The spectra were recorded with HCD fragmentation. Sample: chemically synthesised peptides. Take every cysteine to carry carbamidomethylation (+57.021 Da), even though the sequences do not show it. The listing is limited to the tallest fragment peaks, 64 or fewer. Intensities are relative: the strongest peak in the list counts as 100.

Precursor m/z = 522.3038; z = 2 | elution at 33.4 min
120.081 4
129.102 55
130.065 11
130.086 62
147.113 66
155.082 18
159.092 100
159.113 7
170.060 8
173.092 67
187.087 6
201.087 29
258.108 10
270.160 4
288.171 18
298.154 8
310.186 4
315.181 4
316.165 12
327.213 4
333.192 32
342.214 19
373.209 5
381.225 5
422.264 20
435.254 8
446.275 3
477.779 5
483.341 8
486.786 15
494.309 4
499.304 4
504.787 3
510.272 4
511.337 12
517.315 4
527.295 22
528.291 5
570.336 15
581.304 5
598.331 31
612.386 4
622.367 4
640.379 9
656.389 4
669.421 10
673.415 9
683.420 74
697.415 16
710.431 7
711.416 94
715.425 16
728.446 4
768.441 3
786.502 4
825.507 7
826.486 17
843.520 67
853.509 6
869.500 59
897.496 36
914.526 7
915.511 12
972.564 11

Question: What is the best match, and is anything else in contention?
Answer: AEGLRALWK, 0.99

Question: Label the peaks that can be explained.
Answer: 129.10 is y1-H2O | 130.09 is y1-NH3 | 147.11 is y1 | 159.09 is imm W | 173.09 is a2 | 201.09 is b2 | 258.11 is b3 | 315.18 is y2-H2O | 316.17 is y2-NH3 | 327.21 is internal GLR | 333.19 is y2 | 422.26 is y7++ | 446.28 is y3 | 477.78 is y8-H2O++ | 486.79 is y8++ | 499.30 is y4-H2O | 510.27 is b5-NH3 | 517.32 is y4 | 527.30 is b5 | 570.34 is a6 | 581.30 is b6-NH3 | 598.33 is b6 | 656.39 is y5-NH3 | 673.42 is y5 | 683.42 is a7 | 711.42 is b7 | 786.50 is y6 | 843.52 is y7 | 869.50 is a8 | 897.50 is b8 | 972.56 is y8

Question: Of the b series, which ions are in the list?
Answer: b2, b3, b5, b6, b7 and b8.

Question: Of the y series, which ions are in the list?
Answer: y1, y2, y3, y4, y5, y6, y7 and y8.